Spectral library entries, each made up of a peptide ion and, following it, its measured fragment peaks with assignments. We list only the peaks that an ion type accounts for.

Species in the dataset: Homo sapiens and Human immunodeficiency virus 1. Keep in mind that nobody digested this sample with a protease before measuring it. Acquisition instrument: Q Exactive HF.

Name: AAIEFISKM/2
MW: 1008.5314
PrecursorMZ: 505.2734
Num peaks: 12
84.045 6 immonium E-H2O
84.081 30 immonium K-NH3
86.097 100 immonium L/I
115.087 15 a2+
120.081 71 immonium F
143.082 9 b2+
150.058 7 y1+
256.166 5 b3+
365.185 12 y3+
390.202 5 internal-IEF
625.338 16 y5+
754.380 10 y6+
Conf.: 99%

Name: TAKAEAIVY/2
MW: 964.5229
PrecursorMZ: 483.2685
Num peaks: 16
72.081 92 immonium V
74.060 12 a1+
84.081 17 immonium K-NH3
86.096 28 immonium L/I
136.075 27 immonium Y
173.092 4 b2+
182.081 100 y1+
272.123 3 internal-AEA
281.149 21 y2+
372.223 2 b4+
385.207 4 internal-AEAI
501.266 2 b5+
572.302 13 b6+
657.391 8 a7+
685.386 25 b7+
784.455 3 b8+
Conf.: 99%

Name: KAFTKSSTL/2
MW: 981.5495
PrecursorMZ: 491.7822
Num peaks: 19
74.060 4 immonium T
84.081 100 immonium K-NH3
86.096 28 immonium L/I
101.107 6 a1+
120.081 6 immonium F
132.101 20 y1+
182.129 5 b2-H2O+
183.113 11 b2-NH3+
200.139 11 b2+
215.138 3 y2-H2O+
233.149 9 y2+
430.244 5 b4-H2O+
448.254 4 b4+
482.775 5 p-H2O++
535.307 7 y5+
636.354 12 y6+
783.423 26 y7+
854.460 26 y8+
982.554 92 p+
Conf.: 99%

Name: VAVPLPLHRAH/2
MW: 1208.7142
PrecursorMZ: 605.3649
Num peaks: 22
86.097 12 immonium L/I
110.071 13 immonium H
143.118 6 a2+
156.077 5 y1+
169.134 1 internal-VP-CO
171.113 35 b2+
183.149 21 internal-PL-CO
197.129 3 internal-VP
211.144 14 internal-PL
268.166 2 internal-AVP
270.181 7 b3+
310.213 2 internal-VPL
367.234 2 b4+
381.250 3 internal-AVPL
383.216 3 y3+
520.275 7 y4+
633.358 2 y5+
730.411 100 y6+
843.495 8 y7+
940.548 78 y8+
1039.616 13 y9+
1209.722 10 p+
Conf.: 99%

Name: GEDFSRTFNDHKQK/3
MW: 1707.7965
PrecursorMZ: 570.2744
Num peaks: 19
120.081 15 immonium F
129.102 67 y1-H2O+
159.076 43 a2+
187.071 32 b2+
258.144 9 y2-NH3+
275.171 9 y2+
302.098 11 b3+
403.265 7 y3+
540.324 33 y4+
1169.481 12 b10+
1260.641 21 y10+
1389.697 13 y11-H2O+
1407.709 34 y11+
1434.634 17 b12+
1504.714 30 y12-H2O+
1522.737 100 y12+
1562.693 11 b13+
1633.770 16 y13-H2O+
1651.777 8 y13+
Conf.: 99%

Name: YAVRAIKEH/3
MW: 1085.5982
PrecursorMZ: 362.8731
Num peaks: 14
84.081 6 immonium K-NH3
86.096 31 immonium L/I
110.071 24 immonium H
136.075 85 immonium Y
156.076 58 y1+
207.112 16 y3++
235.107 4 b2+
267.108 9 y2-H2O+
285.119 6 y2+
834.492 5 y7-H2O+
852.503 39 y7+
905.529 16 y8-H2O+
923.539 100 y8+
1086.601 10 p+
Conf.: 99%